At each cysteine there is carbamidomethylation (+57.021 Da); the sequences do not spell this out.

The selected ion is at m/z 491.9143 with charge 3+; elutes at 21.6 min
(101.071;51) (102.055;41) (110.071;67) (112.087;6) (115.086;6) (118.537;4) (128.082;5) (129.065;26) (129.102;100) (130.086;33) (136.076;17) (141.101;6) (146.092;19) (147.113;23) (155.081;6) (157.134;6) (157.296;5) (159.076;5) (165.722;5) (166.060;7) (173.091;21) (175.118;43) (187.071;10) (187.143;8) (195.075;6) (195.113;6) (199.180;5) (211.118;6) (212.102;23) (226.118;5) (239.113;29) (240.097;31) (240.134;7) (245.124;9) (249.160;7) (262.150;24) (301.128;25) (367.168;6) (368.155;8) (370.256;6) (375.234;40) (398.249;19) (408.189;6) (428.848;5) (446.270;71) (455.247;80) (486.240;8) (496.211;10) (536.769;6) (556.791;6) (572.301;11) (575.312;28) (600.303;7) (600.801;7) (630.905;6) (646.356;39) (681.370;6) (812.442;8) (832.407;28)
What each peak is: 175.118 = y1; 262.150 = y2; 375.234 = y3; 446.270 = y4; 575.312 = y5; 646.356 = y6; 832.407 = y8; 245.124 = y2-NH3; 536.769 = y10-NH3++; 600.303 = y11-H2O++; 600.801 = y11-NH3++; 239.113 = b2-H2O; 240.097 = b2-NH3; 367.168 = b3-H2O; 368.155 = b3-NH3; 496.211 = b4-H2O; 101.071 = a1; 486.240 = parent-NH3+++; 102.055 = imm. E; 112.087 = imm. R-NH3
Leading candidate: QQQEKGEAEALSR
Confidence: 0.99
PTMs: none
Theoretical neutral mass: 1472.7219 Da
Mass error: -0.6 ppm
Explained intensity: 44%
Bonds covered: 7 of 12
From protein: Partner of Y14 and mago (PYM1, Q9BRP8)
Protein positions: 99-111
Organism: Homo sapiens
Precursor neutral mass: 1472.721 Da
Order taken from the database: Q1-K5, G6-E7

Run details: The sample originates from Homo sapiens. The protease used was trypsin. Fragmentation = HCD.